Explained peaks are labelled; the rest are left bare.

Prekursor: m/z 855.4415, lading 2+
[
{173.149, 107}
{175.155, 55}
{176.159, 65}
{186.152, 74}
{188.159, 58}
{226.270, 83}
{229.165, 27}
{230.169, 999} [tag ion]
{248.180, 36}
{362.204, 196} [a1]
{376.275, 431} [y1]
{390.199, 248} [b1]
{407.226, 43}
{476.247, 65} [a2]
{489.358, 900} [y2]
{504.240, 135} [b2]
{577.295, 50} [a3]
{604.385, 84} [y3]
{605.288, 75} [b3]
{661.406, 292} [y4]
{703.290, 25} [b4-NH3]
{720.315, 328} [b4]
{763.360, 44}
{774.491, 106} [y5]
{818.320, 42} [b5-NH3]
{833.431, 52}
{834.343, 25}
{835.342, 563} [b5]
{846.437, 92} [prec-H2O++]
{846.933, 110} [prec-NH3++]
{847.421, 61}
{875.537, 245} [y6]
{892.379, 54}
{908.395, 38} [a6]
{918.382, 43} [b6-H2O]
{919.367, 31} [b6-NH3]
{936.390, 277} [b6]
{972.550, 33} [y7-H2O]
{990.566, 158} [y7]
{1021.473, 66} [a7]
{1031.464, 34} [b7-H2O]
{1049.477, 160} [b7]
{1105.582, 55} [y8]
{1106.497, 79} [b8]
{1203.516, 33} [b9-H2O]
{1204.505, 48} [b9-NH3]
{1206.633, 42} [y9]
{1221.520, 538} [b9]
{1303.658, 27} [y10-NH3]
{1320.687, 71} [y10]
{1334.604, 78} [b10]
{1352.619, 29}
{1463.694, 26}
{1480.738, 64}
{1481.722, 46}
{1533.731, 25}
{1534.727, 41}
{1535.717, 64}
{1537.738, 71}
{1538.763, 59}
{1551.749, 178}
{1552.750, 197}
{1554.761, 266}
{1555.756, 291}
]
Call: [+229.1629]-C[+57.0215]NTDDTIGDLK[+229.1629] [99%]
Modified residues: a TMT 6/10/11-plex tag on the N-terminus, carbamidomethylation on C1 and a TMT 6/10/11-plex tag on K11
Molecular formula: C65[13C]8H122N16[15N]2O26S
Explained intensity: 76%
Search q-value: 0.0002
From protein: Ubiquitin-like protein 5 (UBL5, Q9BZL1)
Organism: Homo sapiens

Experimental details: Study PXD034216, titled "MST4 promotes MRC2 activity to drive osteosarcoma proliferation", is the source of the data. The sample under study is from Homo sapiens. Conditions of this sample: strain: SaOS-2; material: osteosarcoma cells; tmt mix: MST4 overexpression and empty vector control, three replicates each. Peptides were produced with trypsin as the protease. The instrument was Orbitrap Fusion, and the fragmentation method was HCD.